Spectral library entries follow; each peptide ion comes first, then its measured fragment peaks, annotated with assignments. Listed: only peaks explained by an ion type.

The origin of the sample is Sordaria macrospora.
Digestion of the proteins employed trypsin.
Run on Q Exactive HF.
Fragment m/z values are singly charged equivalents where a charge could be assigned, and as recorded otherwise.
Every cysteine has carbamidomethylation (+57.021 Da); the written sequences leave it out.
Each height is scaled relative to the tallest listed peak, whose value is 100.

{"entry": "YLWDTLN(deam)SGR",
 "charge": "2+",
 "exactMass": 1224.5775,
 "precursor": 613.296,
 "MZ": [136.076,159.092,175.119,249.160,277.155,319.173,434.200,547.286,648.333,763.360,931.432,932.413,949.440,1062.519],
 "intensity": [100,47,15,90,23,80,39,20,45,55,8,16,99,9],
 "assignment": ["Imm-Y","Imm-W","y1","a2","b2","y3","y4","y5","y6","y7","y8-H2O","y8-NH3","y8","y9"]}
Estimated probability: 0.99